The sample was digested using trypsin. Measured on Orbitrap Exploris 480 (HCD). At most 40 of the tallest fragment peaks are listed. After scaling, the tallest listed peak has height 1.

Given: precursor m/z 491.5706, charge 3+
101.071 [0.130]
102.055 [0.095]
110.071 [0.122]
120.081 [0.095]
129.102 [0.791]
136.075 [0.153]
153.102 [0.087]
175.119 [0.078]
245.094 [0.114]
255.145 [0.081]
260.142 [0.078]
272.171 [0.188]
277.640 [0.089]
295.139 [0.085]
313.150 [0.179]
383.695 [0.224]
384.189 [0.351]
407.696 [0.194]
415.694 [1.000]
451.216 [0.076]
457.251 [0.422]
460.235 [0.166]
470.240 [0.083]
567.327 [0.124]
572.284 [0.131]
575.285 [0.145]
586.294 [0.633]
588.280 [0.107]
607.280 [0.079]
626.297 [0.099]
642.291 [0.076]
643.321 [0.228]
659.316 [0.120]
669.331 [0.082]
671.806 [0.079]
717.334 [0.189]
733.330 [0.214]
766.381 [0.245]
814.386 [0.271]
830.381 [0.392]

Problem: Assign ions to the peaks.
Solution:
175.119	y1
272.171	y2
457.251	y4
586.294	y5
733.330	y6
830.381	y7
415.694	y7++
451.216	y8++
607.280	y11++
260.142	b2
572.284	b5
643.321	b6
255.145	y2-NH3
669.331	y6-CH4SO
766.381	y7-CH4SO
383.695	y7-CH4SO++
575.285	y11-CH4SO++
277.640	b5-H2O++
626.297	b6-NH3
470.240	precursor-CH4SO+++
245.094	int(PM[Oxidation])
295.139	int(PSQ-H2O)
313.150	int(PSQ)
384.189	int(PSQA)
101.071	imm. Q
102.055	imm. E

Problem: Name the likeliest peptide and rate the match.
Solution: KMPSQAPM[Oxidation]EGQPR (confidence 0.99)

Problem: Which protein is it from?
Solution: DUF4468 domain-containing protein (EAJ06_05180, A0A4Q5HJ39, Bacteroides intestinalis), residues 352 to 364; the same sequence is also encoded elsewhere (other genes: 3).